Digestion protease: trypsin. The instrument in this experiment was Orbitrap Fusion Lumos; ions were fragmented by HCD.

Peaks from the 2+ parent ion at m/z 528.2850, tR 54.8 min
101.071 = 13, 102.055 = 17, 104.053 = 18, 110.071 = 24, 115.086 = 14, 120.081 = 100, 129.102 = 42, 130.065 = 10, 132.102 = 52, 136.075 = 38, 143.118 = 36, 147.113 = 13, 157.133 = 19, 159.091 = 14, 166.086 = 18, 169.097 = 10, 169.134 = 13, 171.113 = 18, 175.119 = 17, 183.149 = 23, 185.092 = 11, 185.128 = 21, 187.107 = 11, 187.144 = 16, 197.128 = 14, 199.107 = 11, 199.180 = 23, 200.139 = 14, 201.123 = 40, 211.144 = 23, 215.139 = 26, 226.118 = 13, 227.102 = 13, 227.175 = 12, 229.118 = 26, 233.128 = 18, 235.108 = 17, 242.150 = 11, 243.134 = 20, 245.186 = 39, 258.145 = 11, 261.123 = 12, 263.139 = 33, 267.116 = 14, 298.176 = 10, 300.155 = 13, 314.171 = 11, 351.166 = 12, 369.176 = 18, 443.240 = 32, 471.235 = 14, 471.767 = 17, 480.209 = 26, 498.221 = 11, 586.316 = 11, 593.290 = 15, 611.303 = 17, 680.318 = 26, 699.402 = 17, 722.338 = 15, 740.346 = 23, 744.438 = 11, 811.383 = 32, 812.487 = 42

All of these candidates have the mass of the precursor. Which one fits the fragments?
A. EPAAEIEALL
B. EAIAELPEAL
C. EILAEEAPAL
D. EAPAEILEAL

EPAAEIEALL, labeled A.

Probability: 99%
Annotation:
y1: 132.10
y2: 245.19
b2: 227.10
b4: 369.18
b5: 498.22
b6: 611.30
b7: 740.35
b8: 811.38
y2-H2O: 227.18
b4-H2O: 351.17
b5-H2O: 480.21
b6-H2O: 593.29
b7-H2O: 722.34
a1: 102.06
a2: 199.11
AEI internal: 314.17